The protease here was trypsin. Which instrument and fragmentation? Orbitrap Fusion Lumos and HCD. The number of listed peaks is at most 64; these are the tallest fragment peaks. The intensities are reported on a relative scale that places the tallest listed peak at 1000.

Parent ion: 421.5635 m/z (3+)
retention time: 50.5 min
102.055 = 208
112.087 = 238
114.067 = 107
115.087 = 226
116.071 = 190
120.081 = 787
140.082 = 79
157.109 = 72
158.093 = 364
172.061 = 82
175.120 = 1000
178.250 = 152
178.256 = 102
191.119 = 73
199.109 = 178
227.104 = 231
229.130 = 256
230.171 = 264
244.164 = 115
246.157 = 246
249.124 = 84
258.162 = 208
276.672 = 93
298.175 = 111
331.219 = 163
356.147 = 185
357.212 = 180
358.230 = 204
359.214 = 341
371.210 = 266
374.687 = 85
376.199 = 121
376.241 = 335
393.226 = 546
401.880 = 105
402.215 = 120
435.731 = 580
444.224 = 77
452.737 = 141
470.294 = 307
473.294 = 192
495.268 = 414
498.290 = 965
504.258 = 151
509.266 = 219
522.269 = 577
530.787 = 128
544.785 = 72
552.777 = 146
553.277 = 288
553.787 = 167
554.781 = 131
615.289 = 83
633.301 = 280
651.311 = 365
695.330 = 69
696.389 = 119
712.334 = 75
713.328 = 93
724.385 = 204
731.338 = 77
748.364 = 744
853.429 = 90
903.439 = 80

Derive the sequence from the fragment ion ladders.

The 3+ precursor at m/z 421.5635 corresponds to a neutral mass of 1261.669 Da.

y series, reading in from the C-terminus, initial value water plus a proton (19.018):
y1 175.120: +156.102 = R
y2 246.157: +71.037 = A
y3 393.226: +147.069 = F
y4 522.269: +129.043 = E
y5 651.311: +129.042 = E
y6 748.364: +97.053 = P
From the final y ion to the whole peptide (MH+): 514.31 = a mass that would fit E + R, or V + W, after taking off the terminal +229.16

What the steps support is [514.31 Da]PEEFAR; they leave the rest open.

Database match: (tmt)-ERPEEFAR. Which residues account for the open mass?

- (tmt)-ER: calculated 514.307, observed 514.31
The whole peptide comes to 1261.662 Da, against 1261.669 measured.

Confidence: very strong
Peak annotations:
175.12	y1
498.29	b2-17
120.08	imm F
748.36	y6
435.73	b5^2+
522.27	y4
393.23	y3
651.31	y5
158.09	y1-17
359.21	b1
633.30	y5-18
371.21	b4^2+
230.17	whole tag
229.13	y2-17
246.16	y2
112.09	imm R-17
227.10	PE internal
509.27	b6^2+
258.16	b2^2+
102.06	imm E
724.39	b4-17
356.15	PEE internal
199.11	PE-28 internal
331.22	a1
504.26	y4-18
452.74	y7^2+
376.20	y3-17
298.18	b3-17^2+
853.43	b5-17
374.69	y6^2+
731.34	y6-17
444.22	y7-17^2+
157.11	y1-18
544.79	b7^2+